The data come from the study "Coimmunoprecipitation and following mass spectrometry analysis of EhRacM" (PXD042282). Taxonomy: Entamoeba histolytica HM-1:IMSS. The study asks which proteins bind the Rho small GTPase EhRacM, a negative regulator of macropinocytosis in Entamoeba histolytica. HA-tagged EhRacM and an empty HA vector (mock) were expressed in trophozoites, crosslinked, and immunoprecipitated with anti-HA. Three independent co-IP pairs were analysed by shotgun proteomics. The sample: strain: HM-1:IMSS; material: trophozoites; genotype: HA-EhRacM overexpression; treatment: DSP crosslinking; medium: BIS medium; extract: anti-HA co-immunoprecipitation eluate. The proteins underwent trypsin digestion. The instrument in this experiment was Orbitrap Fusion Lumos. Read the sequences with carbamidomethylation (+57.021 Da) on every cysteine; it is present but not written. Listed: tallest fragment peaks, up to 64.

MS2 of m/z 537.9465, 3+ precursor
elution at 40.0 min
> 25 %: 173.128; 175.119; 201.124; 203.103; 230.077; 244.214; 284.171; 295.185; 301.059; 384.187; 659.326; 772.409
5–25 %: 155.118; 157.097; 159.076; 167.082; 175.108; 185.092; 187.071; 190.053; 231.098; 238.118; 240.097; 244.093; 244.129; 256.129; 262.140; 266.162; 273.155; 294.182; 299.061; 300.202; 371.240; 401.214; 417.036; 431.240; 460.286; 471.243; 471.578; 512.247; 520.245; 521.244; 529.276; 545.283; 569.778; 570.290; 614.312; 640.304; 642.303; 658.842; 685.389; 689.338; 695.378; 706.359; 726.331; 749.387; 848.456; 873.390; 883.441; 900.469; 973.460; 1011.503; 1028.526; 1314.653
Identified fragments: {"y2 +HK": 284.171, "y3 +F": 431.240, "y4 +N": 545.283, "y5 +N": 659.326, "y6 +L": 772.409, "y7 +Q": 900.469, "y8 +Q": 1028.526, "y10^2+ +AQ": 614.312, "y11 +S": 1314.653, "y12^2+ +P": 706.359, "y12^3+": 471.243, "b2 +VT": 201.124, "y2-H2O": 266.162, "y5-NH3": 642.303, "y7-NH3": 883.441, "y8-NH3": 1011.503, "a2": 173.128, "PSA-H2O internal": 238.118, "PSA internal": 256.129, "PSAQ internal": 384.187, "PSAQQ internal": 512.247, "PSAQQQ internal": 640.304, "y12^3+ 13C": 471.578}
Plausible peptides:
  VTPSAQQQLNNFHK 0.99
PTMs: none
Calculated monoisotopic mass: 1610.8165 Da
Share of listed intensity explained: 43%
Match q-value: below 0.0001
Protein match: WD domain containing protein (EHI_148480, C4LT18)
Location: 55-68
Neutral mass: 1610.818 Da